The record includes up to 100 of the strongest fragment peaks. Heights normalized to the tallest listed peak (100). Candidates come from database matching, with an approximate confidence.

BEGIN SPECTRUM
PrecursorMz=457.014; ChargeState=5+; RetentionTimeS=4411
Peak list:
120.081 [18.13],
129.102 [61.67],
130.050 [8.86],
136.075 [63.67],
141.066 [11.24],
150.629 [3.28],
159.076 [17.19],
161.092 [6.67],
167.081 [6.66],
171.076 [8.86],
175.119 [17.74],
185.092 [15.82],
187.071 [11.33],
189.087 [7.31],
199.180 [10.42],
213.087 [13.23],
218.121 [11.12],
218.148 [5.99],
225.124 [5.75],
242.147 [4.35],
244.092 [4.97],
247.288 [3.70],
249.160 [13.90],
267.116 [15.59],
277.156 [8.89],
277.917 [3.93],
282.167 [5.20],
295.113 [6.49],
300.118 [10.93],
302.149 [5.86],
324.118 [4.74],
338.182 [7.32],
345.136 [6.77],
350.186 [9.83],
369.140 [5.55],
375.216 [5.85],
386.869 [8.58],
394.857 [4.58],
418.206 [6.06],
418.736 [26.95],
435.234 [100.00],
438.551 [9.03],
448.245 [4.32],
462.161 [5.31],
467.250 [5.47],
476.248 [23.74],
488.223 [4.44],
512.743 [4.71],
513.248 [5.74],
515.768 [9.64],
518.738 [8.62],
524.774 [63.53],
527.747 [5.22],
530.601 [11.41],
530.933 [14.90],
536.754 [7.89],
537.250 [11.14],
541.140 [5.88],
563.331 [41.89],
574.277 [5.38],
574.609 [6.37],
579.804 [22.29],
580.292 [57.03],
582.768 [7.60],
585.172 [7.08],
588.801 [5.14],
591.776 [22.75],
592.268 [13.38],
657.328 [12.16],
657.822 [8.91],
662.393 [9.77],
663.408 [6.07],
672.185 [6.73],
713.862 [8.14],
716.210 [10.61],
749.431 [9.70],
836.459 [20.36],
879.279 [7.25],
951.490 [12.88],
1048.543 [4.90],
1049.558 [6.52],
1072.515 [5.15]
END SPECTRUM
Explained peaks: -
Rank 1: unknown
Neutral mass: 2280.034 Da

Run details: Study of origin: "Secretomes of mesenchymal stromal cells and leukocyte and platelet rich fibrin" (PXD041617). The sample was sourced from Homo sapiens. Sample conditions: material: L-PRF conditioned medium; extract: conditioned medium, 3 kDa ultrafiltration. Enzyme: trypsin. Spectra were recorded on LTQ Orbitrap Elite using HCD fragmentation.